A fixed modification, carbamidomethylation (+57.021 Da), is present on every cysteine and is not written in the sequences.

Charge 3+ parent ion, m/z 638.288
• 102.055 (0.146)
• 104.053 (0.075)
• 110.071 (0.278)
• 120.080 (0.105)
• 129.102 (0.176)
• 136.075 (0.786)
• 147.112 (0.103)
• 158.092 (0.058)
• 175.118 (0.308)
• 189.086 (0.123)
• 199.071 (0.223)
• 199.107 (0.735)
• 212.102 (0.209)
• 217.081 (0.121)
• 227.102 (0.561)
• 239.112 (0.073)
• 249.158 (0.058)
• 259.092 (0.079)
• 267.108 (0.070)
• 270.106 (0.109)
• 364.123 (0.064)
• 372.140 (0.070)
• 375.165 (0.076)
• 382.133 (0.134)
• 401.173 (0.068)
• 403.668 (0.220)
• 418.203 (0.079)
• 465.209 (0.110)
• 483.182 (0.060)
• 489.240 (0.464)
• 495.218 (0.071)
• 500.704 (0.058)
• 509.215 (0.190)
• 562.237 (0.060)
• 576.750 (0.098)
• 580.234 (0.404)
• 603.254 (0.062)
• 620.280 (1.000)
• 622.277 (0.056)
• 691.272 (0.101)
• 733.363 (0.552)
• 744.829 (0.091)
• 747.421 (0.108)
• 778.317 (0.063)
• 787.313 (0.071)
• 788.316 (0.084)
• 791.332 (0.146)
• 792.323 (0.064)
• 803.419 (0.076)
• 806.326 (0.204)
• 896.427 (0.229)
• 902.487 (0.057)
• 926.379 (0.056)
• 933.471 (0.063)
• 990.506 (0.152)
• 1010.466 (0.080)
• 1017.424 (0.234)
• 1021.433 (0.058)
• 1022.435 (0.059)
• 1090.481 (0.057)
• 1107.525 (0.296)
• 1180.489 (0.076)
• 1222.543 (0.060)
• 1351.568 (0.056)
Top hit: PEPTHEDPNYLMANER, probability 99%
Modified residues: none
Molecular formula: C81H121N23O29S
Calculated mass: 1911.8421 Da
Intensity explained: 76%
Backbone bonds with an ion: 11 of 15
From protein: Protein RUFY3 (RUFY3, Q7L099)
Precursor neutral mass: 1911.842 Da
Residues whose order the peaks leave open: P1-E2, P3-T4, H5-E6, N14-E15
Fragment annotation:
• 102.055 (0.146) (immonium E)
• 104.053 (0.075) (immonium M)
• 110.071 (0.278) (immonium H)
• 120.080 (0.105) (none)
• 129.102 (0.176) (none)
• 136.075 (0.786) (immonium Y)
• 147.112 (0.103) (none)
• 158.092 (0.058) (y_1-NH3)
• 175.118 (0.308) (y_1)
• 189.086 (0.123) (none)
• 199.071 (0.223) (none)
• 199.107 (0.735) (a_2)
• 212.102 (0.209) (PN internal)
• 217.081 (0.121) (none)
• 227.102 (0.561) (b_2)
• 239.112 (0.073) (TH internal)
• 249.158 (0.058) (none)
• 259.092 (0.079) (none)
• 267.108 (0.070) (HE internal)
• 270.106 (0.109) (none)
• 364.123 (0.064) (HED-H2O internal)
• 372.140 (0.070) (none)
• 375.165 (0.076) (PNY internal)
• 382.133 (0.134) (HED internal)
• 401.173 (0.068) (y_3-NH3)
• 403.668 (0.220) (b_7^2)
• 418.203 (0.079) (y_3)
• 465.209 (0.110) (EPTH internal)
• 483.182 (0.060) (THED internal)
• 489.240 (0.464) (y_4)
• 495.218 (0.071) (none)
• 500.704 (0.058) (b_9-NH3^2)
• 509.215 (0.190) (b_9^2)
• 562.237 (0.060) (none)
• 576.750 (0.098) (none)
• 580.234 (0.404) (PTHED internal)
• 603.254 (0.062) (y_5-NH3)
• 620.280 (1.000) (y_5)
• 622.277 (0.056) (none)
• 691.272 (0.101) (none)
• 733.363 (0.552) (y_6)
• 744.829 (0.091) (y_12^2)
• 747.421 (0.108) (none)
• 778.317 (0.063) (none)
• 787.313 (0.071) (none)
• 788.316 (0.084) (b_7-H2O)
• 791.332 (0.146) (none)
• 792.323 (0.064) (none)
• 803.419 (0.076) (none)
• 806.326 (0.204) (b_7)
• 896.427 (0.229) (y_7)
• 902.487 (0.057) (none)
• 926.379 (0.056) (none)
• 933.471 (0.063) (none)
• 990.506 (0.152) (none)
• 1010.466 (0.080) (y_8)
• 1017.424 (0.234) (b_9)
• 1021.433 (0.058) (none)
• 1022.435 (0.059) (none)
• 1090.481 (0.057) (none)
• 1107.525 (0.296) (y_9)
• 1180.489 (0.076) (b_10)
• 1222.543 (0.060) (y_10)
• 1351.568 (0.056) (none)

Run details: The sample was obtained from Homo sapiens. Conditions of this sample: run type: fraction series; material: post-mortem brain tissue; clinical group: dementia; fraction: ERLIC fraction 17. Precursors were fragmented using HCD.